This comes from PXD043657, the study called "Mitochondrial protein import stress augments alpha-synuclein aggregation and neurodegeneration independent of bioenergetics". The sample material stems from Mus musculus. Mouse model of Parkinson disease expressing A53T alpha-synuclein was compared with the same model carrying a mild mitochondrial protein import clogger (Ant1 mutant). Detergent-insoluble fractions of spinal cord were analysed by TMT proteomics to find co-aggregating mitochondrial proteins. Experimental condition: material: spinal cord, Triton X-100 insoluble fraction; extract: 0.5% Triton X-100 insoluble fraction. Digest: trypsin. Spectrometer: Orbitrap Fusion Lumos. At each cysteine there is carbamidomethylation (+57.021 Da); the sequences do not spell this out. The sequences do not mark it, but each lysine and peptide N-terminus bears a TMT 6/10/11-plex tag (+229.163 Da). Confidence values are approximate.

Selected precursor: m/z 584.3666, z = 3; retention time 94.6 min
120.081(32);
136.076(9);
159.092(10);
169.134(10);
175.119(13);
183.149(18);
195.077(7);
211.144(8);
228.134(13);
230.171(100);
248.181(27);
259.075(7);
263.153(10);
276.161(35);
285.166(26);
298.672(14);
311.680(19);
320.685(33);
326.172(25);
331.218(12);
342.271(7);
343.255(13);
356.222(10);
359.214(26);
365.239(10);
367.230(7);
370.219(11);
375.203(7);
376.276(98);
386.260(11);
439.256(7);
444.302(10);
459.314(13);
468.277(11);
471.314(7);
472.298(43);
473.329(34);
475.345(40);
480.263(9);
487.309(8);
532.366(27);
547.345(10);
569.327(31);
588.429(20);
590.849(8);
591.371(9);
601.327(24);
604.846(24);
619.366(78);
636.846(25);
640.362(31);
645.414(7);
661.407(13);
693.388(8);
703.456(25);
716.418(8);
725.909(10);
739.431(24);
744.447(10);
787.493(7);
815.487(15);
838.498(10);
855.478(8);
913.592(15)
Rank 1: THTAVVPLDLVK
Probability: 0.99
Formula: C75[13C]8H141N17[15N]2O21
Calculated mass: 1750.0759 Da
Precursor mass error: +1.2 ppm
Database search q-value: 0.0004
Organism: Mus musculus
Stretches of unproven order: P7-L8
Peak labels: 230.171 (cleaved tag) | 376.276 (y1) | 475.345 (y2) | 276.161 (b3-18^2+) | 320.685 (b4^2+) | 569.327 (b3) | 640.362 (b4) | 285.166 (b3^2+) | 703.456 (y4) | 326.172 (int PLD) | 739.431 (b5) | 588.429 (y3) | 311.680 (b4-18^2+) | 913.592 (y6) | 331.218 (b1) | 370.219 (b5^2+) | 468.277 (b2) | 838.498 (b6) | 439.256 (int PLDL)